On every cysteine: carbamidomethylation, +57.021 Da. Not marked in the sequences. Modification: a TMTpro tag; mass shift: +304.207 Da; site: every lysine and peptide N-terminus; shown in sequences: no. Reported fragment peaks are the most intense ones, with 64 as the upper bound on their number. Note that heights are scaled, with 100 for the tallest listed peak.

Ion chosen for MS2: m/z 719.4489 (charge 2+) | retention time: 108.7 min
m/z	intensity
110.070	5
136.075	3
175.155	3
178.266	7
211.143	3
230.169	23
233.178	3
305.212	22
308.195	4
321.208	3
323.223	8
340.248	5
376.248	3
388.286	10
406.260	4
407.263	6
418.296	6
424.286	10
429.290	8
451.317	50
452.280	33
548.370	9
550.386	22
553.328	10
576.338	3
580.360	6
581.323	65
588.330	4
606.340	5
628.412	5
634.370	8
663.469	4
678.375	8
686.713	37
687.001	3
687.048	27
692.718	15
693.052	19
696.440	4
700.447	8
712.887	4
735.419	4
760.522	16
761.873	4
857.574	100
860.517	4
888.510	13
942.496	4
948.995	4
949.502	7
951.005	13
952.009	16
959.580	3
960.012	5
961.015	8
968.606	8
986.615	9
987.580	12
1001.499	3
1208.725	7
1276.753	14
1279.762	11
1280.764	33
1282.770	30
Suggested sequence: FEPPIVK (confident, 99%)
Molecular formula: C57[13C]14H114N10[15N]4O16
Backbone bonds with an ion: 6 of 6
Stretches of unproven order: none
Fragment annotation:
451.317 → y(1)
550.386 → y(2)
663.469 → y(3)
760.522 → y(4)
857.574 → y(5)
429.290 → y(5)^2
986.615 → y(6)
452.280 → b(1)
581.323 → b(2)
678.375 → b(3)
888.510 → b(5)
987.580 → b(6)
968.606 → y(6)-H2O
424.286 → a(1)
553.328 → a(2)
860.517 → a(5)
959.580 → a(6)
211.143 → internal PI
308.195 → internal PPI
407.263 → internal PPIV
305.212 → intact tag

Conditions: The protease used was trypsin. Peptide fragmentation: HCD.